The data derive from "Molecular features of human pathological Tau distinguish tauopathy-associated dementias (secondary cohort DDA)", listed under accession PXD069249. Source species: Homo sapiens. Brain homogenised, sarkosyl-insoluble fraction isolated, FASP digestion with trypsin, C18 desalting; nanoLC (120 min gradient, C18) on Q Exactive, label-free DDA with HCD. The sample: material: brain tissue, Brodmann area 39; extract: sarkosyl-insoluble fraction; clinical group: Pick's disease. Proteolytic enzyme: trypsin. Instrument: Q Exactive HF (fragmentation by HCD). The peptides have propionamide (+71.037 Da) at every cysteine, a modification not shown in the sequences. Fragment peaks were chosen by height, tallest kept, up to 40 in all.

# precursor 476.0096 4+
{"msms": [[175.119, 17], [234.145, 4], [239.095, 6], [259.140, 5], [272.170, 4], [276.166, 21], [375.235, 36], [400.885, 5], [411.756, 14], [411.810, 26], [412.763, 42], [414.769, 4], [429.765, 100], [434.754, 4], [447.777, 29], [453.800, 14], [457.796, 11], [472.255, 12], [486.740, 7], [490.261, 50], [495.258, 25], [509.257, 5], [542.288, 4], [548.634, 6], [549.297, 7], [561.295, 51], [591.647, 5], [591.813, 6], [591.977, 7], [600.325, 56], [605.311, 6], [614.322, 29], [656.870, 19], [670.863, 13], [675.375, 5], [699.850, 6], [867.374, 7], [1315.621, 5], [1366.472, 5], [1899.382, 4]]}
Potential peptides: {"KEGGLGPLNIPLLADVTR + a calcium ion in place of two protons (+37.947 Da) (site open)": "40%", "another sequence or form": "60%"}
What each peak is:
* 175.119 = y_1
* 276.166 = y_2
* 375.235 = y_3
* 490.261 = y_4
* 561.295 = y_5
* 509.257 = b_10^2+
* 614.322 = b_12^2+
* 670.863 = b_13^2+
* 259.140 = y_2-NH3
* 472.255 = y_4-H2O
* 605.311 = b_12-H2O^2+